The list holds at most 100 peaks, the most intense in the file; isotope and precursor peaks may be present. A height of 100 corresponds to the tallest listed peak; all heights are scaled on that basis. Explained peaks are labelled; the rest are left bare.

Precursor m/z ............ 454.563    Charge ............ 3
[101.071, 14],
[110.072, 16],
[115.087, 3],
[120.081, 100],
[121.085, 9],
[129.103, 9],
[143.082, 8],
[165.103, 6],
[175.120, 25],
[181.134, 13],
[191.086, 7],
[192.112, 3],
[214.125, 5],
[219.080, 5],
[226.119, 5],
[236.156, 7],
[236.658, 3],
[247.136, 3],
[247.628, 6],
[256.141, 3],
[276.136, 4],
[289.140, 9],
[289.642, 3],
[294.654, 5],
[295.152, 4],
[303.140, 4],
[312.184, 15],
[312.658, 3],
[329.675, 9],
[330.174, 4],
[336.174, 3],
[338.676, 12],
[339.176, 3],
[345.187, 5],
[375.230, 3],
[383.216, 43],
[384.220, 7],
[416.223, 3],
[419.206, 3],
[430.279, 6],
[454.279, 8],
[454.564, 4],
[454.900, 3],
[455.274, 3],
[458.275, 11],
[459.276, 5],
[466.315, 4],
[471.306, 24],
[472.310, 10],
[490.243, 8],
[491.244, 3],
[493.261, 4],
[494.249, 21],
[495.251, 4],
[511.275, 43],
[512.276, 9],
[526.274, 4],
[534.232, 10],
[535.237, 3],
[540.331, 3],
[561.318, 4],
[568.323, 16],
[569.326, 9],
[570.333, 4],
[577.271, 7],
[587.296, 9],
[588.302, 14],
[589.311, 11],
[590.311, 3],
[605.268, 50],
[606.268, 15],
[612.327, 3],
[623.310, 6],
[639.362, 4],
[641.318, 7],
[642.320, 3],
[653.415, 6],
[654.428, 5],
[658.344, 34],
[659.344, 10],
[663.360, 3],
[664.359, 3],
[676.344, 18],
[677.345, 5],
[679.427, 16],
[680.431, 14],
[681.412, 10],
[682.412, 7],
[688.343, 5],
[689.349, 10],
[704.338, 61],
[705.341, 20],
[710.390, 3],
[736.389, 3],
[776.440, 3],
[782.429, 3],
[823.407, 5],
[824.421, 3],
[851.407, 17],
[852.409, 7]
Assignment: no confident match
Observed mass: 1360.667 Da

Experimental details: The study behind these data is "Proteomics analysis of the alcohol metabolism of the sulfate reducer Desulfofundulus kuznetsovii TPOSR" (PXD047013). The origin of the sample is Desulfofundulus sp. TPOSR. Conditions of this sample: strain: TPOSR (DSM 110707); genome: GCF_011393055.1; material: cells; treatment: lactate (20 mM) as electron donor; time: mid-exponential phase. The proteins had been digested by trypsin. Acquired on Orbitrap Exploris 480 with HCD.